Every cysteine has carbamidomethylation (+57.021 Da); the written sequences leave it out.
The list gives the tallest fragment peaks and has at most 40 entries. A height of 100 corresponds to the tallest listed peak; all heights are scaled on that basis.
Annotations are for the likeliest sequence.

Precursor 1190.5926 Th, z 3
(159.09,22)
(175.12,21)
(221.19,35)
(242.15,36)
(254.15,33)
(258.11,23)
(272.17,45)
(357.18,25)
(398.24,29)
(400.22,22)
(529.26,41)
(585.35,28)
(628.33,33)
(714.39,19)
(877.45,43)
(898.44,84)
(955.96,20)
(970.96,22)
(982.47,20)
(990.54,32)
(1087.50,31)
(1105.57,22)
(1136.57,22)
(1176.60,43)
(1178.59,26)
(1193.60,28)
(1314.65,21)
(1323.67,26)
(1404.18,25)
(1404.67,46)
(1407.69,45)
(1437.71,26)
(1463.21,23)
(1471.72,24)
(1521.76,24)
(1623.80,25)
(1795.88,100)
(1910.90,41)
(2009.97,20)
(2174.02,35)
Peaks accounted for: y1 (175.12), y2 (272.17), y5 (585.35), y6 (714.39), y7 (877.45), y8 (990.54), y9 (1105.57), y10 (1176.60), y11 (1323.67), y12 (1437.71), y15 (1795.88), y15^2 (898.44), y16 (1910.90), y16^2 (955.96), y17 (2009.97), y19^2 (1136.57), y22^2 (1314.65), y24^2 (1407.69), y25^2 (1471.72), b4 (400.22), b5 (529.26), b6 (628.33), y25-NH3^2 (1463.21), b3-H2O (254.15), internal-LQ (242.15), internal-QE (258.11), internal-QEV (357.18), imm(W) (159.09)
Possible identities:
- ASLQEVQGEGWIVYVDPFNNFADIYEANKPR, 90%
Mods: none | Formula: C163H237N41O50 | Monoisotopic mass: 3568.7263 Da | Error: +8.3 ppm | Intensity explained: 73% | Backbone bonds with an ion: 19 of 30 | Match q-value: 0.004

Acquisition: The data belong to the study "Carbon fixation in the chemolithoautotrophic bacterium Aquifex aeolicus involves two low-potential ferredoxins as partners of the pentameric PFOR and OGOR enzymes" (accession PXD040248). The specimen is from Aquifex aeolicus. Conditions of this sample: strain: VF5; material: cells; medium: SME mineral medium with H2/CO2 and thiosulfate; time: late exponential phase; extract: soluble fraction. Peptides were produced with trypsin as the protease. Spectra were acquired by HCD fragmentation; the instrument was Q Exactive.